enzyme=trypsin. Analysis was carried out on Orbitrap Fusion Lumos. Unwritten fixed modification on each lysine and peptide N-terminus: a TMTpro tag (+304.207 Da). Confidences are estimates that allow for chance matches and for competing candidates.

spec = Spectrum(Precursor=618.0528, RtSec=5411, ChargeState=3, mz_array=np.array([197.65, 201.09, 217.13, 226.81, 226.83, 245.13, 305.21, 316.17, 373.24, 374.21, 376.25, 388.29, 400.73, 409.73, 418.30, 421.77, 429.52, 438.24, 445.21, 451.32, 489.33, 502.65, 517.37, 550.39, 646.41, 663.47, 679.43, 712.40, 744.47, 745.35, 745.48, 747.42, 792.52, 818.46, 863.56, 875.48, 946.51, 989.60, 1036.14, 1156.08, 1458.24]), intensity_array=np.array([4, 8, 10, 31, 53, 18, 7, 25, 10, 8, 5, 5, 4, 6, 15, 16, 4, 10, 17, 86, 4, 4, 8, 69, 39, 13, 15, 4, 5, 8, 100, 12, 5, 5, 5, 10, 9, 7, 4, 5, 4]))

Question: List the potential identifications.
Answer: {"IVQ[+0.9840]VPFAELVK": "near certain"}

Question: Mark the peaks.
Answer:
y1: 451.32
y2: 550.39
y3: 663.47
y4: 792.52
y5: 863.56
b1: 418.30
b2: 517.37
b3: 646.41
b4: 745.48
b6: 989.60
internal AE: 201.09
internal PF-CO: 217.13
internal PF: 245.13
internal PFA: 316.17
internal PFAE: 445.21
whole tag: 305.21

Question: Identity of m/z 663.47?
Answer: m/z 663.47 is identified as y3, representing the last 3 residues (LVK), charge 1+.

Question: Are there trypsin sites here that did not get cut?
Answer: Missed sites: 0.

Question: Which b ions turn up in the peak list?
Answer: b1, b2, b3, b4 and b6.

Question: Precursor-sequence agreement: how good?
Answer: Referenced to the computed m/z of 618.0528, the error is -0.1 ppm.